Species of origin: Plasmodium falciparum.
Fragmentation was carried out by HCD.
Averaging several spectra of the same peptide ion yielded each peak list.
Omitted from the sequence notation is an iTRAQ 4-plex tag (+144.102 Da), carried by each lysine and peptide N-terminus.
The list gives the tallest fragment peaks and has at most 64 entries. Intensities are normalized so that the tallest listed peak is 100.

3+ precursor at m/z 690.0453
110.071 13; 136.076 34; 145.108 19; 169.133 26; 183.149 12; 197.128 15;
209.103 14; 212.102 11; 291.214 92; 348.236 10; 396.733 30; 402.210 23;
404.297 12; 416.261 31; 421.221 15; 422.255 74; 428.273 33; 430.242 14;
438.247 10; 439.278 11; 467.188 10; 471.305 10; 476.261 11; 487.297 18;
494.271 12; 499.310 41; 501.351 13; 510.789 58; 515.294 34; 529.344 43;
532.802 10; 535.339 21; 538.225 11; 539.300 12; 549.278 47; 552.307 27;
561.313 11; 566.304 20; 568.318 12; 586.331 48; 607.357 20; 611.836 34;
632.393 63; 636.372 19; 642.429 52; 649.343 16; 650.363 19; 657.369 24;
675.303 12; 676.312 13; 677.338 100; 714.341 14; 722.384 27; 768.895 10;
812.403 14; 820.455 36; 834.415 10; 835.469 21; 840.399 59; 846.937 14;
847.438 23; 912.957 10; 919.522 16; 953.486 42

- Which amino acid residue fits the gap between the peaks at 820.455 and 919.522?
  Subtraction gives 99.067, which matches the residue mass of valine (V) (99.068).

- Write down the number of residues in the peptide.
  It has 15 residues.

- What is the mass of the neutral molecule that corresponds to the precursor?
  Evaluating 3 × (m/z − 1.00728) gives 2067.114 Da.

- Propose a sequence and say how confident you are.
  EFQQYLPVVMGPLMK
Probability: 99%
Could also be: none in contention

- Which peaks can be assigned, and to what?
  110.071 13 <none>; 136.076 34 <Imm-Y>; 145.108 19 <cleaved tag>; 169.133 26 <none>; 183.149 12 <none>; 197.128 15 <none>;
209.103 14 <none>; 212.102 11 <none>; 291.214 92 <y1+>; 348.236 10 <none>; 396.733 30 <none>; 402.210 23 <none>;
404.297 12 <none>; 416.261 31 <none>; 421.221 15 <b2+>; 422.255 74 <y2+>; 428.273 33 <none>; 430.242 14 <none>;
438.247 10 <none>; 439.278 11 <none>; 467.188 10 <none>; 471.305 10 <none>; 476.261 11 <none>; 487.297 18 <none>;
494.271 12 <none>; 499.310 41 <none>; 501.351 13 <none>; 510.789 58 <none>; 515.294 34 <none>; 529.344 43 <none>;
532.802 10 <none>; 535.339 21 <y3+>; 538.225 11 <none>; 539.300 12 <none>; 549.278 47 <b3+>; 552.307 27 <none>;
561.313 11 <none>; 566.304 20 <none>; 568.318 12 <none>; 586.331 48 <none>; 607.357 20 <none>; 611.836 34 <none>;
632.393 63 <y4+>; 636.372 19 <none>; 642.429 52 <none>; 649.343 16 <a4+>; 650.363 19 <none>; 657.369 24 <none>;
675.303 12 <none>; 676.312 13 <none>; 677.338 100 <b4+>; 714.341 14 <none>; 722.384 27 <none>; 768.895 10 <none>;
812.403 14 <a5+>; 820.455 36 <y6+>; 834.415 10 <none>; 835.469 21 <none>; 840.399 59 <b5+>; 846.937 14 <none>;
847.438 23 <none>; 912.957 10 <none>; 919.522 16 <y7+>; 953.486 42 <b6+>

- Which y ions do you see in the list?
  y1, y2, y3, y4, y6 and y7.

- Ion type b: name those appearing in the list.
  b2, b3, b4, b5 and b6.